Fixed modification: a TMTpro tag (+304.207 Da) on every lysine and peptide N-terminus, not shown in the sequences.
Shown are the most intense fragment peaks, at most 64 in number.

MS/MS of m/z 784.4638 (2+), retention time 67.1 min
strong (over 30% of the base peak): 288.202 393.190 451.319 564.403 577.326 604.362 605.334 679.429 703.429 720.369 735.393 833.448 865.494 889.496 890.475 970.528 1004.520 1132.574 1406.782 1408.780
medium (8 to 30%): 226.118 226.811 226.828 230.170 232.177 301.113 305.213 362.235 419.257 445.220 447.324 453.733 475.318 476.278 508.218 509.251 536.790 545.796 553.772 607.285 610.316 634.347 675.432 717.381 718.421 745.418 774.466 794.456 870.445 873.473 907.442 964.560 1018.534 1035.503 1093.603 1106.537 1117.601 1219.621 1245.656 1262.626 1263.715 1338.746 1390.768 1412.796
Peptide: GLEVADDLK, firm
Mods: only the fixed ones
Elemental formula: C57[13C]14H120N12[15N]4O22
Share of listed intensity explained: 34%
Cleavages seen: 8 of 8
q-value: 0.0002
Species: Bdellovibrio bacteriovorus
Neutral mass: 1566.913 Da
Residues the ladder does not order: none
Ion assignments:
451.32  y_1
564.40  y_2
679.43  y_3
794.46  y_4
865.49  y_5
964.56  y_6
1093.60  y_7
362.24  b_1
475.32  b_2
604.36  b_3
703.43  b_4
774.47  b_5
889.50  b_6
1004.52  b_7
1117.60  b_8
447.32  a_2
675.43  a_4
305.21  whole tag

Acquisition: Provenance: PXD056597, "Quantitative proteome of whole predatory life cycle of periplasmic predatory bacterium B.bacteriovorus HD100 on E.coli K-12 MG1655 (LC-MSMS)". Source organism: Bdellovibrio bacteriovorus HD100. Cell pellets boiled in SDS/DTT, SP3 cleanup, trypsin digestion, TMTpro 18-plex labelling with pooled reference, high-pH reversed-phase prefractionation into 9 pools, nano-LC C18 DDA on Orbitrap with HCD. Sample conditions: strain: HD100 and K-12 MG1655; material: cell pellet; genotype: wild type; medium: Ca/HEPES buffer. Digestion protease: trypsin. Analysis was carried out on Orbitrap Fusion Lumos.